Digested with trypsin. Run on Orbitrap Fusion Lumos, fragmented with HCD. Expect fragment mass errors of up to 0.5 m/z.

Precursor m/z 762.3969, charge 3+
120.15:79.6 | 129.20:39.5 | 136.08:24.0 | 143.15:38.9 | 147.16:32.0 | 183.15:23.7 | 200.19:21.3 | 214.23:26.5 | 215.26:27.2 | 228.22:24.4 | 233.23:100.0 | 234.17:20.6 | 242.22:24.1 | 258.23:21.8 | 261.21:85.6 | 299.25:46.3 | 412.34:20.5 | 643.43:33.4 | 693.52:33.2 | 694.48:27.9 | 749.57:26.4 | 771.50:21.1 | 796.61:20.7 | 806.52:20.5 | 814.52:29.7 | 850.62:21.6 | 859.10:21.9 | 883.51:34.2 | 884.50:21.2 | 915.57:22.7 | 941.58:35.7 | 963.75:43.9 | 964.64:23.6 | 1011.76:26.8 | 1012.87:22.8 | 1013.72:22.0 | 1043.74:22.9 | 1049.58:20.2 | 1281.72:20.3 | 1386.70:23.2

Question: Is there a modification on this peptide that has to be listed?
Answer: Negative.

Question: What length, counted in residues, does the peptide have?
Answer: Number of residues: 21.

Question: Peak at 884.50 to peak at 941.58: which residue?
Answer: The step is 57.08; glycine (G) has residue mass 57.02 and matches it.

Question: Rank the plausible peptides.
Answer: IFVGGLALQTDNDGLKGYFEK (0.99)

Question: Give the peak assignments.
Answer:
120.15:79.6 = F immonium | 129.20:39.5 = y1-H2O | 136.08:24.0 = Y immonium | 143.15:38.9 = unassigned | 147.16:32.0 = y1 | 183.15:23.7 = unassigned | 200.19:21.3 = unassigned | 214.23:26.5 = unassigned | 215.26:27.2 = unassigned | 228.22:24.4 = unassigned | 233.23:100.0 = a2 | 234.17:20.6 = unassigned | 242.22:24.1 = unassigned | 258.23:21.8 = y2-H2O | 261.21:85.6 = b2 | 299.25:46.3 = unassigned | 412.34:20.5 = unassigned | 643.43:33.4 = y5 or y11++ | 693.52:33.2 = unassigned | 694.48:27.9 = unassigned | 749.57:26.4 = unassigned | 771.50:21.1 = b8 or y6 | 796.61:20.7 = unassigned | 806.52:20.5 = unassigned | 814.52:29.7 = y14++ | 850.62:21.6 = b17++ | 859.10:21.9 = unassigned | 883.51:34.2 = unassigned | 884.50:21.2 = y7 | 915.57:22.7 = unassigned | 941.58:35.7 = y8 | 963.75:43.9 = y18++ | 964.64:23.6 = unassigned | 1011.76:26.8 = unassigned | 1012.87:22.8 = unassigned | 1013.72:22.0 = unassigned | 1043.74:22.9 = unassigned | 1049.58:20.2 = unassigned | 1281.72:20.3 = unassigned | 1386.70:23.2 = y12

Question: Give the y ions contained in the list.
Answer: y1, y7, y8, y12, y14 and y18.

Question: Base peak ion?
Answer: m/z 233.23 is a2: the first 2 residues (IF), charge 1+, minus CO.